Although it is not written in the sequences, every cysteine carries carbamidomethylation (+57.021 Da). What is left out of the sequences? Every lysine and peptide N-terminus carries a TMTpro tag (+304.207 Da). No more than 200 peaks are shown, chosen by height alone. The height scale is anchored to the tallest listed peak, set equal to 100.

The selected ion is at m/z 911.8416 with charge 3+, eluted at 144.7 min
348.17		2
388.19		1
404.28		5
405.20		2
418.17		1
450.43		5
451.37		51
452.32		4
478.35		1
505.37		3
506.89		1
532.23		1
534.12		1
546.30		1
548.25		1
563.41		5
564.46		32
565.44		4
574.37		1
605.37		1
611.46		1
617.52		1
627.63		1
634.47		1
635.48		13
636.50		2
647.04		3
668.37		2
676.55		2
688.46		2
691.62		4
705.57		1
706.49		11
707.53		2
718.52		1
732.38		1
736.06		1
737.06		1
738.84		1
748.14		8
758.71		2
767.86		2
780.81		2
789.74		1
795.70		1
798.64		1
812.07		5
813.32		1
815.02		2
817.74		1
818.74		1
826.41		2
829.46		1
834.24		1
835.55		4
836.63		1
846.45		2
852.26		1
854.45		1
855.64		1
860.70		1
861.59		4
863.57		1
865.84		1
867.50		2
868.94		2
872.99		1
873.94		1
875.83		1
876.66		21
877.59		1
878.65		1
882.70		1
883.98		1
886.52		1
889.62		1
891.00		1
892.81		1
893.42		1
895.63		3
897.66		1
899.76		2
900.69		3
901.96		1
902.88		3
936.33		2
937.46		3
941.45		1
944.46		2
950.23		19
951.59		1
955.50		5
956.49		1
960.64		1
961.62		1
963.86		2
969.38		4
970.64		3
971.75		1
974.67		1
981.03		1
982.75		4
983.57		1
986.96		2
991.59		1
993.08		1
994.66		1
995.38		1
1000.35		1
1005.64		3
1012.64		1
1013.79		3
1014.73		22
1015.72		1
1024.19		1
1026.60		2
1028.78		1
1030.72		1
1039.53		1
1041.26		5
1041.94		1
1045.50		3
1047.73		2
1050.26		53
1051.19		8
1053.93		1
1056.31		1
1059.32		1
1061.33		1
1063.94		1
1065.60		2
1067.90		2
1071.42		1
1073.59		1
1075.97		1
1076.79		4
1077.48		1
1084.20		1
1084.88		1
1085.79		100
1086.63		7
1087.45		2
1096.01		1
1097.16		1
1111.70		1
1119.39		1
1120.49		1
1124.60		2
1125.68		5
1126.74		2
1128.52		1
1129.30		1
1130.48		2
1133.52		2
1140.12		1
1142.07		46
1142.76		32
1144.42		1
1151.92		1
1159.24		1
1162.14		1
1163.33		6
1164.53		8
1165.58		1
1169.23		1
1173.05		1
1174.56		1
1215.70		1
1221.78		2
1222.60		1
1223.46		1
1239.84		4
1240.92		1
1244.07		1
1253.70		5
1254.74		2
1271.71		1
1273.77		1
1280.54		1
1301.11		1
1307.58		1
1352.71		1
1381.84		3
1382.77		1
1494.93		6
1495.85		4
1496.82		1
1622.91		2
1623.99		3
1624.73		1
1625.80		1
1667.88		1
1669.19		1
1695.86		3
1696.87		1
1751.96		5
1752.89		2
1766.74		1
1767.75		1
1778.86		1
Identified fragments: 451.37 [y1 +K]; 564.46 [y2 +I]; 635.48 [y3 +A]; 706.49 [y4 +A]; 835.55 [y5 +E]; 982.75 [y6 +F]; 1239.84 [y8 +QE]; 861.59 [y12++]; 404.28 [b1 +V]; 505.37 [b2 +T]; 955.50 [b6]; 1125.68 [b8 +GL]; 1253.70 [b9 +Q]; 1381.84 [b10 +Q]; 691.62 [b10++]; 1494.93 [b11 +L]; 748.14 [b11++]; 1622.91 [b12 +Q]; 812.07 [b12++]; 1751.96 [b13 +E]; 876.66 [b13++]; 950.23 [b14++ +F]; 1014.73 [b15++ +E]; 1050.26 [b16++ +A]; 1085.79 [b17++ +A]; 1142.07 [b18++ +I]; 937.46 [b6-H2O]; 1041.26 [b16-H2O++]; 405.20 [b1 isotope]; 452.32 [y1 isotope]; 565.44 [y2 isotope]; 636.50 [y3 isotope]; 707.53 [y4 isotope]; 836.63 [y5 isotope]; 956.49 [b6 isotope]; 983.57 [y6 isotope]; 1126.74 [b8 isotope]; 1240.92 [y8 isotope]; 1254.74 [b9 isotope]; 1382.77 [b10 isotope]; 1495.85 [b11 isotope]; 1752.89 [b13 isotope]
First choice: VTYGTEGLQQLQEFEAAIK
Match probability: 99%
Molecular formula: C111[13C]14H199N25[15N]4O38 | Monoisotopic mass: 2732.4882 Da | Precursor mass error: +5.4 ppm | Intensity explained: 64% | Organism: Homo sapiens | Measured neutral mass: 2732.503 Da

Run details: The sample comes from Homo sapiens. Sample conditions: strain: HEK293A; material: cells; extract: streptavidin pulldown of biotinylated proteins; multiplexed conditions: Galphaq(Q209L)-TurboID, Galphaq(wild type)-TurboID, TurboID-CaaX control. Digestion: trypsin. Fragmentation was carried out by CID, with Orbitrap Fusion as the instrument. The fragment scans are low resolution (about ±0.5 m/z).